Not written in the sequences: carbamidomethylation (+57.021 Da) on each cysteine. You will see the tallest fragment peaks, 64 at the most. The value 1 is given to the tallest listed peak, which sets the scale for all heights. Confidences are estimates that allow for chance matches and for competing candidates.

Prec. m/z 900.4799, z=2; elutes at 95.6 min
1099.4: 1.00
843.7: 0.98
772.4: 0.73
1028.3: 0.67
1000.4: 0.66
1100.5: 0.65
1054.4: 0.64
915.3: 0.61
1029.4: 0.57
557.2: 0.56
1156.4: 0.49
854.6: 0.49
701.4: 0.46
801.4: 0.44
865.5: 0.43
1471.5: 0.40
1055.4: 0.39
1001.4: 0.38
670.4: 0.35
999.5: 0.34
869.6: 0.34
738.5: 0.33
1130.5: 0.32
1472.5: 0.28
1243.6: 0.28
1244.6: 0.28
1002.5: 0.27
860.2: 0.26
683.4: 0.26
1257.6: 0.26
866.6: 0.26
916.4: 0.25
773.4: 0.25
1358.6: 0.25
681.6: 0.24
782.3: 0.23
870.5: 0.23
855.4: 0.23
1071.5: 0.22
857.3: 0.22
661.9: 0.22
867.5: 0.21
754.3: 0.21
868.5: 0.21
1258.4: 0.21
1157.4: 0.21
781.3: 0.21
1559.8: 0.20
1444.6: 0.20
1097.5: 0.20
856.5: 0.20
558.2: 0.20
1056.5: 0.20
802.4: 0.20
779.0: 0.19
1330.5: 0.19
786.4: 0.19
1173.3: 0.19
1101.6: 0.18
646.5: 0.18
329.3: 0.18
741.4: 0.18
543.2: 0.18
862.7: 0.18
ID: FR(+10.01)QDLMNIAGTTLSSK(+8.01), probability 99%
Precursor error: +4.8 ppm
Intensity explained: 49%
Bond coverage: 9 of 15
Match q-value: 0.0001
Taxon: Homo sapiens
Measured neutral mass: 1798.945 Da
Order not fixed by the main ion series: F1-D4, T12-L13, S14-K16
Assignments:
y_3 +SSK(+8.01)	329.3
y_5 +TL	543.2
y_7 +GT	701.4
y_8 +A	772.4
y_10 +NI	999.5
y_11 +M	1130.5
y_12 +L	1243.6
b_4	557.2
b_5 +L	670.4
b_6 +M	801.4
b_7 +N	915.3
b_8 +I	1028.3
b_9 +A	1099.4
b_10 +G	1156.4
b_11 +T	1257.6
b_13 +TL	1471.5
y_7-H2O	683.4
y_8-H2O	754.3
a_9	1071.5
y_13 or b_12	1358.6
b_4 iso1	558.2
b_6 iso1	802.4
b_7 iso1	916.4
b_9 iso1	1100.5
b_10 iso1	1157.4
y_12 iso1	1244.6
b_11 iso1	1258.4
b_13 iso1	1472.5

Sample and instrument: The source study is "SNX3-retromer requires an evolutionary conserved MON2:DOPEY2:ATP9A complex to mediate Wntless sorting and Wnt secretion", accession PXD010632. Derived from Homo sapiens. Recorded for this sample: strain: RPE-1; material: cell lysate; extract: GFP nanotrap immunoprecipitation; silac channels: GFP (light), GFP-SNX3 (medium), GFP-SNX12 (heavy). Enzymatic digestion was performed using trypsin. Fragmentation was carried out by CID, with LTQ Orbitrap Velos as the instrument. The fragment scans are low resolution (about ±0.5 m/z).